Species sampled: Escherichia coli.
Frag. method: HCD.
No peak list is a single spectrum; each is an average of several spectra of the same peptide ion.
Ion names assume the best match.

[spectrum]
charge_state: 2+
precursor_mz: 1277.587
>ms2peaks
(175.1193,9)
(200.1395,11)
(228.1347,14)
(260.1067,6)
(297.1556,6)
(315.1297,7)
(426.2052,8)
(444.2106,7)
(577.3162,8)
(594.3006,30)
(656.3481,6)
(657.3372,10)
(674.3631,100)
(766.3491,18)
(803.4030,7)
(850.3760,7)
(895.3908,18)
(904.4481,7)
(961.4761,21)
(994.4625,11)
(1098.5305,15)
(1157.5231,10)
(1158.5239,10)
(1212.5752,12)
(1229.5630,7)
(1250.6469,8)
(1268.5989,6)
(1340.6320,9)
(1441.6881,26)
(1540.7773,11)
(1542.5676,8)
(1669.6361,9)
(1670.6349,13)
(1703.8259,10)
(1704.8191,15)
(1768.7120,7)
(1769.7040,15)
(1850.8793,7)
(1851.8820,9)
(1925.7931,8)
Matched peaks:
- 175.1193: y1+
- 200.1395: a2+
- 228.1347: b2+
- 260.1067: MQ internal
- 297.1556: b3-H2O+
- 426.2052: b4-H2O+
- 444.2106: b4+
- 577.3162: y5+
- 656.3481: y6-H2O+
- 657.3372: y6-NH3+
- 674.3631: y6+
- 803.4030: y7+
- 904.4481: y8+
- 961.4761: y9+
- 1098.5305: y10+
- 1212.5752: y11+
- 1268.5989: prec-H2O++
- 1340.6320: y12+
- 1441.6881: y13+
- 1540.7773: y14+
- 1703.8259: y15+
- 1704.8191: y15+ isotope
- 1851.8820: y16+
Best candidate: NLSEMQF[Deamidated]YVTQNHGTEPPFTGR - secure, 99%
Elemental formula: C112H164N30O37S
Bond coverage: 15 of 21